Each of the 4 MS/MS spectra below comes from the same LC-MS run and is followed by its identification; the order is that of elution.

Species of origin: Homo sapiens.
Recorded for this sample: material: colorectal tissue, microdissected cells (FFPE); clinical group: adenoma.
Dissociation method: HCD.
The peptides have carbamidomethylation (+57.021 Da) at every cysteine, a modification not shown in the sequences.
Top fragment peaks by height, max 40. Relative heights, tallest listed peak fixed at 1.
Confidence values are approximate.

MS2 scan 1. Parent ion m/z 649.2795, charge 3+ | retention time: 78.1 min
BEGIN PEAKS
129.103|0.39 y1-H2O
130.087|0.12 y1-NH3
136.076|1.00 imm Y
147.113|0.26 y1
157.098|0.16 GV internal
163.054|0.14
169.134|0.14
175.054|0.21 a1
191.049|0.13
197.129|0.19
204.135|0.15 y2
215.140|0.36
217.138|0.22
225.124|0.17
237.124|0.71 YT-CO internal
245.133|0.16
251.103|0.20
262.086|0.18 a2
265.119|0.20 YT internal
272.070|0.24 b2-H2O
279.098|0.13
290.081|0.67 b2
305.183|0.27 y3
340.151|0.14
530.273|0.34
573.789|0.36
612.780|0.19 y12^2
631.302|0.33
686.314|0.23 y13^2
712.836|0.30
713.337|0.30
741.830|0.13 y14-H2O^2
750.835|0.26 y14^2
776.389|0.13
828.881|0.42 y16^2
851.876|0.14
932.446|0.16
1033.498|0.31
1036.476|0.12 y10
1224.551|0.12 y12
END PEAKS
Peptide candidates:
#1 (+42.01)-CSGVEFSTSGHAYTDTGK (0.90)
Mods: acetylation on the N-terminus
Formula: C81H120N22O32S
Mass error: +0.4 ppm
Share of listed intensity explained: 58%
Measured neutral mass: 1944.817 Da

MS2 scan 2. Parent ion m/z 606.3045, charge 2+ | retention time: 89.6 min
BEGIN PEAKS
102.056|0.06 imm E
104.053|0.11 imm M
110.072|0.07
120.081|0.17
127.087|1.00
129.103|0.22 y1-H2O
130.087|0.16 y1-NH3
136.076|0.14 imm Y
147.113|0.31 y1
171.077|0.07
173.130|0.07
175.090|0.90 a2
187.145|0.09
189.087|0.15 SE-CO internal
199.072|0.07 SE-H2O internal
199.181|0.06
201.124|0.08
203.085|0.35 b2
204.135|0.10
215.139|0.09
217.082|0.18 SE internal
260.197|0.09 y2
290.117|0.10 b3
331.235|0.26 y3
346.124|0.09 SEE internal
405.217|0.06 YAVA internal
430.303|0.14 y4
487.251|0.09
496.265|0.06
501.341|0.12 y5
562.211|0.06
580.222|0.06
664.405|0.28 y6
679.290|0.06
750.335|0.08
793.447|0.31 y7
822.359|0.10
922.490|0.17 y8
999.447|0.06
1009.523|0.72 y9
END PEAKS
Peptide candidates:
#1 AMSEEYAVAIK (0.99)
Mods: none
Formula: C53H86N12O18S
Mass error: +3.4 ppm
Share of listed intensity explained: 68%
Measured neutral mass: 1210.594 Da

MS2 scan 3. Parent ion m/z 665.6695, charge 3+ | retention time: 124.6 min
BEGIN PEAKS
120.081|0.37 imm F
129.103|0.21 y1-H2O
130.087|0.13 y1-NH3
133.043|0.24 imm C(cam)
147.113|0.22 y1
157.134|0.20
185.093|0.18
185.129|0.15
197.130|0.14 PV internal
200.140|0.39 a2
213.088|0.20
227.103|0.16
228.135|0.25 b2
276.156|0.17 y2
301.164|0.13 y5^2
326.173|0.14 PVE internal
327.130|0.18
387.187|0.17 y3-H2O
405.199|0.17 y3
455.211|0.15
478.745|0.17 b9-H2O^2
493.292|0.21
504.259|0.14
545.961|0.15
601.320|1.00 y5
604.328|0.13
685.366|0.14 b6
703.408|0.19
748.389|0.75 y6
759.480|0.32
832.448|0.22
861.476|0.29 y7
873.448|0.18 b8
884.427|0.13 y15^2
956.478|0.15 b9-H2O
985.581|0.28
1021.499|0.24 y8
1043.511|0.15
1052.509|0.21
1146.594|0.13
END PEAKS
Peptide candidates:
#1 NLSRVDSTTCLFPVEEK (0.99)
Mods: only the fixed ones
Formula: C85H139N23O30S
Mass error: +4.4 ppm
Share of listed intensity explained: 63%
Measured neutral mass: 1993.987 Da

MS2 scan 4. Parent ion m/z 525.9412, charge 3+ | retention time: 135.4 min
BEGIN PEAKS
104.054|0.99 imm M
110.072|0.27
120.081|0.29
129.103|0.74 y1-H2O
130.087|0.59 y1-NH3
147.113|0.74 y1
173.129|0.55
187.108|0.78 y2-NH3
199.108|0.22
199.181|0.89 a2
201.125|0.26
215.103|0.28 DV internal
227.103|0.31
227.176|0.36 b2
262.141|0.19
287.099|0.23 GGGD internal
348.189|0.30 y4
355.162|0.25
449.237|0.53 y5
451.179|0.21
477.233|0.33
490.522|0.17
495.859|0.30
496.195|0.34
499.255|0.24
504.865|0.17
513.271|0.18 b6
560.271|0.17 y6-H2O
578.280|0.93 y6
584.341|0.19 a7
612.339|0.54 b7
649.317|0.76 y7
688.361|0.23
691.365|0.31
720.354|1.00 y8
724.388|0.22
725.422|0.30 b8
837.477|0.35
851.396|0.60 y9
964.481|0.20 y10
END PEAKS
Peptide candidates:
#1 ILGGGDVLMAAETGSGK (0.99)
Mods: none
Formula: C66H114N18O24S
Mass error: +2.8 ppm
Share of listed intensity explained: 68%
Measured neutral mass: 1574.802 Da